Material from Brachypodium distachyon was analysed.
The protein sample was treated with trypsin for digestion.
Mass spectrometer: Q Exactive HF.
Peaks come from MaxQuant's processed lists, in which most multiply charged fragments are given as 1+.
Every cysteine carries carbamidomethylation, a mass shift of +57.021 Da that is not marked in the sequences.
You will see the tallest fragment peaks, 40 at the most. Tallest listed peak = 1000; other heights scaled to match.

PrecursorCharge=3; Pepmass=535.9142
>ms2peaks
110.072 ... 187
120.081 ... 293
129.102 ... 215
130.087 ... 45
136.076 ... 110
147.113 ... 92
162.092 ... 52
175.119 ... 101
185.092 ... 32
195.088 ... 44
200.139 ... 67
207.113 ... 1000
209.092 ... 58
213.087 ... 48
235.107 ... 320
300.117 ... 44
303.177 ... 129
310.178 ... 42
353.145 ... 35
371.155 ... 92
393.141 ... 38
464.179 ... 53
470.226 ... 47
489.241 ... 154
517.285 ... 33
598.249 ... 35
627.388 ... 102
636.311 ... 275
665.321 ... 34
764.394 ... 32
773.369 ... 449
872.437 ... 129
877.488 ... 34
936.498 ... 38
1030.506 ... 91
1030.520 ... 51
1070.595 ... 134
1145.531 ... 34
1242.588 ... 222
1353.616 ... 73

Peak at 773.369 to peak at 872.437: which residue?
They sit 99.068 apart, and that matches valine (V) (residue mass 99.068).

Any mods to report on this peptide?
No, none to report.

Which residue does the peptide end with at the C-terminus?
Arginine, i.e. R.

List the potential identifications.
SFEPDSAVHFGEQR [99%]

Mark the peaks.
* 110.072 = imm(H)
* 120.081 = imm(F)
* 175.119 = y1
* 185.092 = PD-CO internal
* 207.113 = a2
* 213.087 = PD internal
* 235.107 = b2
* 300.117 = PDS internal
* 303.177 = y2
* 371.155 = PDSA internal
* 470.226 = PDSAV internal
* 489.241 = y4
* 636.311 = y5
* 773.369 = y6
* 872.437 = y7
* 1030.506 = y9
* 1145.531 = y10
* 1242.588 = y11
* 1353.616 = y12-H2O

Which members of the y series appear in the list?
y1, y2, y4, y5, y6, y7, y9, y10 and y11.